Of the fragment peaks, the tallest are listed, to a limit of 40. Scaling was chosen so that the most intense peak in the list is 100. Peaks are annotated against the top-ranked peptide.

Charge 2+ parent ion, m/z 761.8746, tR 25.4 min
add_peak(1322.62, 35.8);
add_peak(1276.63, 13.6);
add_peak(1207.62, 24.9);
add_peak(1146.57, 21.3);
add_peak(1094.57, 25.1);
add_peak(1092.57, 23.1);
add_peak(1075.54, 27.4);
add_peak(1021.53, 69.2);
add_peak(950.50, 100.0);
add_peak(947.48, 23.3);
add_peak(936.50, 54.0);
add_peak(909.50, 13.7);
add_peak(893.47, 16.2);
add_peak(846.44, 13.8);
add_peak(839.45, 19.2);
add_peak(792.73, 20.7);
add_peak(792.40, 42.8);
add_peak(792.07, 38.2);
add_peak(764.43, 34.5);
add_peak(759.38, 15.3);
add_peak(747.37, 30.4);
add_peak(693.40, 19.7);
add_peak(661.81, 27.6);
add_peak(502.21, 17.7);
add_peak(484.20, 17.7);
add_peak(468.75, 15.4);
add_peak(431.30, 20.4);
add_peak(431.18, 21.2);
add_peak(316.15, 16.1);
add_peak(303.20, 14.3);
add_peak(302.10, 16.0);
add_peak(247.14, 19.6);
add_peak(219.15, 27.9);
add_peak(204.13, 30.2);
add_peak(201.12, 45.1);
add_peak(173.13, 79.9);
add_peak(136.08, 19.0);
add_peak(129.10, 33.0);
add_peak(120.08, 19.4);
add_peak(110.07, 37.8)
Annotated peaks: imm F = 120.08, y1-18 = 129.10, a2 = 173.13, b2 = 201.12, y2 = 204.13, DDA internal = 302.10, y3 = 303.20, b3 = 316.15, b4 = 431.18, y4 = 431.30, b5-18 = 484.20, b5 = 502.21, y13^2+ = 661.81, y6 = 693.40, y7 = 764.43, y8 = 893.47, y9 = 950.50, y10 = 1021.53, y11-17 = 1075.54, y11 = 1092.57, y13 = 1322.62
Interpretation: SLDDAAGEAFDKVGK
Reliability: very strong, 99%
Close rivals: none found
PTMs: none; Mass error: +2.3 ppm; Bond coverage: 11 of 14; From protein: tRNA N6-adenosine threonylcarbamoyltransferase (tsaD, B2UQZ0); Order not shown by the fragments: S1-L2, F10-D11, G14-K15

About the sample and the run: Species sampled: Akkermansia muciniphila ATCC BAA-835. Sample conditions: strain: MucT (ATCC BAA-835); material: cells; medium: basal medium; treatment: vehicle control; time: 21 h. Protease for the digest: trypsin. Mass spectrometer Orbitrap Exploris 480, fragmentation HCD.